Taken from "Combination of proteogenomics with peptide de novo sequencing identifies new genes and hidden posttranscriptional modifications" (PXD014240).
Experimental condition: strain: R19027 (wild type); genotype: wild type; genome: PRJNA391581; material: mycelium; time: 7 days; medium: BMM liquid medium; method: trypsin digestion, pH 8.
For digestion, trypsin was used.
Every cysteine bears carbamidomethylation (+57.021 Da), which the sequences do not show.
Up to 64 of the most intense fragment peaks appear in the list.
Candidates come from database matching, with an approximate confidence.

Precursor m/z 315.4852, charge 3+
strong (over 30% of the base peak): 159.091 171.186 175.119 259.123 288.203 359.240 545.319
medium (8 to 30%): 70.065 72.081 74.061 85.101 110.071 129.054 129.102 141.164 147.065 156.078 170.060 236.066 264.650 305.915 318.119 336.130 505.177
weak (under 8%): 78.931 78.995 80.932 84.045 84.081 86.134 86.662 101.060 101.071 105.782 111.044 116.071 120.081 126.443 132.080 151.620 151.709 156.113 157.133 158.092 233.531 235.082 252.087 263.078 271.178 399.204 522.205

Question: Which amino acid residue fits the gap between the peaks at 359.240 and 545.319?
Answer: A gap of 186.079 fits tryptophan (W), residue mass 186.079.

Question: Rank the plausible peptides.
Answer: M(ox)DHWALR
Conf.: 0.99

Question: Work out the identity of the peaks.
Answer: 110.071 immonium H; 158.092 y1-NH3; 159.091 immonium W; 175.119 y1; 264.650 y4-NH3²⁺; 271.178 y2-NH3; 288.203 y2; 336.130 b3-CH4SO; 359.240 y3; 399.204 y6²⁺; 522.205 b4-CH4SO; 545.319 y4

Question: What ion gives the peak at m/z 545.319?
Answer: At m/z 545.319 the ion is y4, which denotes the last 4 residues (WALR), charge 1+.

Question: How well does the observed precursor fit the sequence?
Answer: Taking 315.4851 as the calculated m/z, the error equals +0.4 ppm.

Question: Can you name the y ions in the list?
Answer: y1, y2, y3, y4 and y6.

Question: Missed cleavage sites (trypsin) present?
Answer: Count: 0.